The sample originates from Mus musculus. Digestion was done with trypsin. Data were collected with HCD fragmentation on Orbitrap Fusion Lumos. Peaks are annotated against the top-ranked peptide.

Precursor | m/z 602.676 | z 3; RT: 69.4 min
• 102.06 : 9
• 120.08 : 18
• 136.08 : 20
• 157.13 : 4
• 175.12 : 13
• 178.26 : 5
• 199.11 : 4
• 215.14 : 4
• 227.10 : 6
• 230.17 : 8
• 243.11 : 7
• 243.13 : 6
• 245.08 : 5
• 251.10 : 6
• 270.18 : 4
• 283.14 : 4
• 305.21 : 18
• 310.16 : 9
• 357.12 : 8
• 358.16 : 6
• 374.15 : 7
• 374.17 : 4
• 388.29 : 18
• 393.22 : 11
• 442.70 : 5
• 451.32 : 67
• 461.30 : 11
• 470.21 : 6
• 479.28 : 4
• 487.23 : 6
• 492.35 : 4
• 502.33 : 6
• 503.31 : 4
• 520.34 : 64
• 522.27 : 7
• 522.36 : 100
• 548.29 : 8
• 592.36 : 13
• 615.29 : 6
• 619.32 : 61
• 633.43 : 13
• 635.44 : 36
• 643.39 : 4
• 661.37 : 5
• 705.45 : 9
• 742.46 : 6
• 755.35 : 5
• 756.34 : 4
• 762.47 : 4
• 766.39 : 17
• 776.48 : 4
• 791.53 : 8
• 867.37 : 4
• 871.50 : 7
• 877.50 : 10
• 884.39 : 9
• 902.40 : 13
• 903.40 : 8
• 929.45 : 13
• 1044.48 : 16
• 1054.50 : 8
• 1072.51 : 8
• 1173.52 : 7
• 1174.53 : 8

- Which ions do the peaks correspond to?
  y2+ at 522.36 | y1+ at 451.32 | y3+ at 635.44 | whole tag at 305.21 | b8+ at 902.40 | imm E at 102.06 | b8-H2O+ at 884.39 | y5+ at 791.53 | b10+ at 1072.51 | b10-H2O+ at 1054.50 | b3-NH3+ at 357.12 | b3+ at 374.15 | b2+ at 243.11 | b4+ at 487.23 | b5+ at 615.29 | b4-NH3+ at 470.21 | b7-H2O+ at 755.35 | internal IGV at 270.18

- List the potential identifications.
  QNMLQGTEIGVLAK[TMTpro]
Confidence: 99%

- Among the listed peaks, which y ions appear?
  y1, y2, y3 and y5.

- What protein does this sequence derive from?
  GTP:AMP phosphotransferase AK3, mitochondrial (Ak3, Q9WTP7), residues 44 to 57.

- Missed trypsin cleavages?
  None.

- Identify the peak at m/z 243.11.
  m/z: 243.11 | Ion: b2+ | Description: the first 2 residues (QN), charge 1+